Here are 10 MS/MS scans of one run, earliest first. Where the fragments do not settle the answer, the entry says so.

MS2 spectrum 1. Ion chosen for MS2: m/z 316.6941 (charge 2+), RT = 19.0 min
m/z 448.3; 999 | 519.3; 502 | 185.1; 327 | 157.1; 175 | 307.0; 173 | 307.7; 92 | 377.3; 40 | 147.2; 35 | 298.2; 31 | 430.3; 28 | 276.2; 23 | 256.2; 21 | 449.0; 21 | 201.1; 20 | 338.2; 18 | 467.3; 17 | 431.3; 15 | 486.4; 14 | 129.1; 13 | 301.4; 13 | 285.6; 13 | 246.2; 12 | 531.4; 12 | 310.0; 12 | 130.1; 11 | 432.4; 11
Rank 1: unassigned
Measured neutral mass: 631.374 Da

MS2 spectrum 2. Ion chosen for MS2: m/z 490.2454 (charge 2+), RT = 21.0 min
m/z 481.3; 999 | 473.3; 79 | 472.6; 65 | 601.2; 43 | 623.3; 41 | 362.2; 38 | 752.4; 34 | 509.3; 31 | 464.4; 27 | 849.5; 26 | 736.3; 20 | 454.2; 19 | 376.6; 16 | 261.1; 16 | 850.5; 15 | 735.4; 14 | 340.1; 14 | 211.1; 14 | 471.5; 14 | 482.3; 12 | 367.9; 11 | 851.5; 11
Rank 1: QVENFTNK - high
Theoretical neutral mass: 978.4771 Da
Precursor mass error: -0.8 ppm
From protein: MutS domain V (SAMN02745229_01046, A0A1M5WK65)
Position in protein: 118-125
Measured neutral mass: 978.476 Da
Marked peaks: 211.1 -> b2-NH3, 261.1 -> y2, 340.1 -> b3-NH3, 362.2 -> y3, 454.2 -> b4-NH3, 481.3 -> parent-H2O++, 509.3 -> y4, 601.2 -> b5-NH3, 623.3 -> y5, 752.4 -> y6

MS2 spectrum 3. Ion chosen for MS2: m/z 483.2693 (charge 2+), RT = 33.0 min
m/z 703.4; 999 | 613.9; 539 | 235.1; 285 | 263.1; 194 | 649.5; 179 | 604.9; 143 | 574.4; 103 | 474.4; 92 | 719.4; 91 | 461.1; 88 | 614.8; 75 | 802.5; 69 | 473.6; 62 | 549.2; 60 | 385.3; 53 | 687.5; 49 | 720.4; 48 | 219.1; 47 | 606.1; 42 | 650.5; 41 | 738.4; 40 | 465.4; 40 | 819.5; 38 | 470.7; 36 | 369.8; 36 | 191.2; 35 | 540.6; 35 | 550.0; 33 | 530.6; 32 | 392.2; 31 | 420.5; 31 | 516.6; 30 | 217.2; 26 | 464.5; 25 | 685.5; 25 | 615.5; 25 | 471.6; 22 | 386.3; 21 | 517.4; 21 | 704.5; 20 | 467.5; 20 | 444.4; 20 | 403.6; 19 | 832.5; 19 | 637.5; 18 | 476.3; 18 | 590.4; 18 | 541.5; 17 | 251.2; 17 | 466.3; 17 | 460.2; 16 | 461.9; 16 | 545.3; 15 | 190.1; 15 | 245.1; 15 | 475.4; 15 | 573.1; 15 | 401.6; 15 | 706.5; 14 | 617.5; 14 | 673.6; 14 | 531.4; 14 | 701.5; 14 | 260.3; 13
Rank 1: YVEEKGLK - fairly high
Theoretical neutral mass: 964.5229 Da
Precursor mass error: +1.1 ppm
From protein: Aspartyl/glutamyl-tRNA(Asn/Gln) amidotransferase subunit B (gatB, C7GFQ0)
Position in protein: 407-414
Measured neutral mass: 964.524 Da
Marked peaks: 235.1 -> a2, 263.1 -> b2, 392.2 -> b3, 474.4 -> parent-H2O++, 574.4 -> y5, 649.5 -> b5, 650.5 -> b5 isotope, 685.5 -> y6-H2O, 703.4 -> y6, 704.5 -> y6 isotope, 819.5 -> b7

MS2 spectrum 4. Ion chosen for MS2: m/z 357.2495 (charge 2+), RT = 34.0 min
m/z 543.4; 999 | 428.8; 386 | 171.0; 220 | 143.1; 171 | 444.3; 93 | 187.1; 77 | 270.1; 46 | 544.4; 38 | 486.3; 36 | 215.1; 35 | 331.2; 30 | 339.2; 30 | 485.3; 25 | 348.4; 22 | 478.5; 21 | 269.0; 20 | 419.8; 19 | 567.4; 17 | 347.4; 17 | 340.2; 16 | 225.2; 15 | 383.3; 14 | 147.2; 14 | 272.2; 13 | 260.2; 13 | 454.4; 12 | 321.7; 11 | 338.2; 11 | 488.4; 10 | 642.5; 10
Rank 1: AVVLAIK - fairly high
Theoretical neutral mass: 712.4847 Da
Precursor mass error: -0.4 ppm
From protein: Anthranilate synthase component 1 (trpE, A0A1M5W621)
Position in protein: 477-483
Measured neutral mass: 712.484 Da
Marked peaks: 143.1 -> a2, 147.2 -> y1, 171.0 -> b2, 260.2 -> y2, 270.1 -> b3, 331.2 -> y3, 348.4 -> parent-H2O++, 383.3 -> b4, 444.3 -> y4, 543.4 -> y5, 544.4 -> y5 isotope, 567.4 -> b6

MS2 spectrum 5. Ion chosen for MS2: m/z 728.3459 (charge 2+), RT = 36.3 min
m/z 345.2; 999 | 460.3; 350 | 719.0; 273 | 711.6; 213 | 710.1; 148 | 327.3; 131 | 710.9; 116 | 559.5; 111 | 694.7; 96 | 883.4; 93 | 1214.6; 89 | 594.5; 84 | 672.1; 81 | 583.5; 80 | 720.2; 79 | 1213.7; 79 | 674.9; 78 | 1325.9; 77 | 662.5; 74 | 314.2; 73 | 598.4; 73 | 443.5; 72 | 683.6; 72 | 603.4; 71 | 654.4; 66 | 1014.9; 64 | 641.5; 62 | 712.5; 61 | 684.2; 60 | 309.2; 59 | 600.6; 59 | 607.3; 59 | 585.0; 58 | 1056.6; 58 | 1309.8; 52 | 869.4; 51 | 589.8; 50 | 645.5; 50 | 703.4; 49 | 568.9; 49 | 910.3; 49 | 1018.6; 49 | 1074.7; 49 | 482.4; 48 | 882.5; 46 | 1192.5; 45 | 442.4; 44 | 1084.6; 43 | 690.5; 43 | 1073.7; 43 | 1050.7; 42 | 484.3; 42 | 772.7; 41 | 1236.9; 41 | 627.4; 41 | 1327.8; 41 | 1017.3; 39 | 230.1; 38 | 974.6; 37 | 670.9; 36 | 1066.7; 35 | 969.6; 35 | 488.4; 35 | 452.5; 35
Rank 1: unknown
Measured neutral mass: 1454.677 Da

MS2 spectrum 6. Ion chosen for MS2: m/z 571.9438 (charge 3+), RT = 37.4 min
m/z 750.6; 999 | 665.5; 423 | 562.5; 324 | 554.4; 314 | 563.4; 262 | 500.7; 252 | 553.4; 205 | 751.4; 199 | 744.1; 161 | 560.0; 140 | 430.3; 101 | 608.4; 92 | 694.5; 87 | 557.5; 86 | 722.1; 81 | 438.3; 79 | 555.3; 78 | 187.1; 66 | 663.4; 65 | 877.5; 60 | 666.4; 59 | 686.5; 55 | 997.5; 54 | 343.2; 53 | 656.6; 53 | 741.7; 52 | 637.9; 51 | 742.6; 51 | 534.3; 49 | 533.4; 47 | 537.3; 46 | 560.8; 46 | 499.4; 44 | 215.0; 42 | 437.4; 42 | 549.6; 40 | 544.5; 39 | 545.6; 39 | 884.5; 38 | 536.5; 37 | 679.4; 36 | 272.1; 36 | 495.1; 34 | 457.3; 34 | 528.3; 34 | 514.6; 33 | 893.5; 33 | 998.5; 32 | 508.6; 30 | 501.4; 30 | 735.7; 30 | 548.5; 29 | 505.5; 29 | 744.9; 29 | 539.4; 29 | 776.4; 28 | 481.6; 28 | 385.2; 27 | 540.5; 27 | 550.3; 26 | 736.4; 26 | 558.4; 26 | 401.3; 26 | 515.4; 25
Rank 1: DVGLNTDEHFKDPAR - fairly high
Theoretical neutral mass: 1712.8118 Da
Precursor mass error: -1.3 ppm
From protein: DNA-directed RNA polymerase subunit beta' (rpoC, A0A1M5ZRN0)
Position in protein: 1191-1205
Measured neutral mass: 1712.810 Da
Marked peaks: 215.0 -> b2, 272.1 -> b3, 343.2 -> y3, 385.2 -> b4, 500.7 -> y8++ or y13+++, 608.4 -> y10++, 665.5 -> y11++, 722.1 -> y12++, 750.6 -> y13++

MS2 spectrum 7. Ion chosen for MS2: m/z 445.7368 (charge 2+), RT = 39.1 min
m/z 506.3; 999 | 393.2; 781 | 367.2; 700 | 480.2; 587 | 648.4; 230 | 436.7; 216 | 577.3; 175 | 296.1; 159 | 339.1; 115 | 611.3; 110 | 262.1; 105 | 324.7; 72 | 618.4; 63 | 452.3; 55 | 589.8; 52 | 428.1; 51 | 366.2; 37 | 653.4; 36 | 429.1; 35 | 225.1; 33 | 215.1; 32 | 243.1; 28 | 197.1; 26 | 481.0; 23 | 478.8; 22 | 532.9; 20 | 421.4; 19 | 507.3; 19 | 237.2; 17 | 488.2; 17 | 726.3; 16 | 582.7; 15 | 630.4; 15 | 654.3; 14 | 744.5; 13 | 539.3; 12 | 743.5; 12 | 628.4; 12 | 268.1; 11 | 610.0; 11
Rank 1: EIAALMDK - high
Theoretical neutral mass: 889.4579 Da
Precursor mass error: +1.3 ppm
From protein: Phosphoglucomutase (SAMN02745229_04039, A0A1M6G7G0)
Position in protein: 477-484
Measured neutral mass: 889.459 Da
Marked peaks: 215.1 -> a2, 225.1 -> b2-H2O, 243.1 -> b2, 262.1 -> y2, 296.1 -> b3-H2O, 324.7 -> y6++, 367.2 -> b4-H2O, 393.2 -> y3, 436.7 -> parent-H2O++, 480.2 -> b5-H2O, 506.3 -> y4, 507.3 -> y4 isotope, 577.3 -> y5, 611.3 -> b6-H2O, 648.4 -> y6

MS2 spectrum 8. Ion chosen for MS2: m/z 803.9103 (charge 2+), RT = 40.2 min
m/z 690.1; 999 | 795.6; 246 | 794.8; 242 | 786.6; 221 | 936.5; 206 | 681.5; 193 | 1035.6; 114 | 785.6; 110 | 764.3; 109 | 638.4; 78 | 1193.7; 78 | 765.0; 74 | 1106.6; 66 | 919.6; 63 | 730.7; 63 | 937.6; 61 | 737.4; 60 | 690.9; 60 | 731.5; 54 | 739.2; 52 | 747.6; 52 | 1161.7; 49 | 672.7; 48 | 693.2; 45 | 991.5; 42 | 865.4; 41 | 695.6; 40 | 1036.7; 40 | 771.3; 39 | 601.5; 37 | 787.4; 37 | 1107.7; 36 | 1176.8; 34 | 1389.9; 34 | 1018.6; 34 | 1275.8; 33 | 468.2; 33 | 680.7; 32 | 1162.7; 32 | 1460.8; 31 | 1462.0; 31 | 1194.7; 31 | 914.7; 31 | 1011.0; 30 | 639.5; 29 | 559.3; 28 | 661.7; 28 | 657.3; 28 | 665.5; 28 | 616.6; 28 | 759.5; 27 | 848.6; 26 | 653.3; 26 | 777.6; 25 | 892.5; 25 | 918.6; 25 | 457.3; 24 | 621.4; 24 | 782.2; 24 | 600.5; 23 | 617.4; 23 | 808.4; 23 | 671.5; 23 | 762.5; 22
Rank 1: no peptide assigned
Measured neutral mass: 1605.806 Da

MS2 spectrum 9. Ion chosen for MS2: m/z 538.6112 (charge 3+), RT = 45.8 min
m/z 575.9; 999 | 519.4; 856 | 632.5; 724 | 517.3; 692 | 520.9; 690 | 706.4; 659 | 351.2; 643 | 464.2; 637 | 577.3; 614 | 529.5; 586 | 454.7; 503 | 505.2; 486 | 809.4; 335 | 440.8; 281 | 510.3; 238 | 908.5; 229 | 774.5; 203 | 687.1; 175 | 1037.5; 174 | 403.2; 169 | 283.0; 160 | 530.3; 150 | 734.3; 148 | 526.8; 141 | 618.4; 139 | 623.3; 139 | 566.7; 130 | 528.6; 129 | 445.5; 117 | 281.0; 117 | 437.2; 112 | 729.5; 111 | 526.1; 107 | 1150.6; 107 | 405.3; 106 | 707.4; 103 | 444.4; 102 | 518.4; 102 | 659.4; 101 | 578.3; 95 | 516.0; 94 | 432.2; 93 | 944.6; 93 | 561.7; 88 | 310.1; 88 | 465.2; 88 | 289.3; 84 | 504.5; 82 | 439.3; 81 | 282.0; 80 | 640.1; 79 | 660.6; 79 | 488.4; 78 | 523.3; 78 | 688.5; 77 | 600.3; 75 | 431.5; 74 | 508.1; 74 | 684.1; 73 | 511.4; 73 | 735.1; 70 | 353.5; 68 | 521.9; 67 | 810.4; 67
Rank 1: unknown
Measured neutral mass: 1612.812 Da

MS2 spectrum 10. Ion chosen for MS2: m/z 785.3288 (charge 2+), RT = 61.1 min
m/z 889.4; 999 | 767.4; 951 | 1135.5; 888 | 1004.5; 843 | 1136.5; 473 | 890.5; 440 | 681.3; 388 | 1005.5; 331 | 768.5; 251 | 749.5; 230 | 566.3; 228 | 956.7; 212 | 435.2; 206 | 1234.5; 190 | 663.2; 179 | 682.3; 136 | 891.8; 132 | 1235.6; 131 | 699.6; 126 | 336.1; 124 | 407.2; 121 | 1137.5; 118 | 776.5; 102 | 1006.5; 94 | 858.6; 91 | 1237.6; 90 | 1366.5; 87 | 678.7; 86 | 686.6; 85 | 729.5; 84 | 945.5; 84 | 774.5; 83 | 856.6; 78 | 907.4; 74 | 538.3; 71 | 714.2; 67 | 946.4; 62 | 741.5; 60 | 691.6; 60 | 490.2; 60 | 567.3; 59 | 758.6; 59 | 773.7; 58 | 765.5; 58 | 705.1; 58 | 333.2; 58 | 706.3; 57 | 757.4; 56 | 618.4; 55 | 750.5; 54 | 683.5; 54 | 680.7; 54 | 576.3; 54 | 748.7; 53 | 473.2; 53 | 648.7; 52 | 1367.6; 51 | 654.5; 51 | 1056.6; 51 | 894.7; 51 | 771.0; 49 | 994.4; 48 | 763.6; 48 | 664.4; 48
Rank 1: none found
Measured neutral mass: 1568.643 Da

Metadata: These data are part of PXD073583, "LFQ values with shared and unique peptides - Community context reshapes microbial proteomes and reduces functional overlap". Recorded for this sample: medium: YCFA medium. The digest was prepared with trypsin. Acquired with CID fragmentation. Low-resolution MS/MS; allow 0.5 m/z on fragment masses.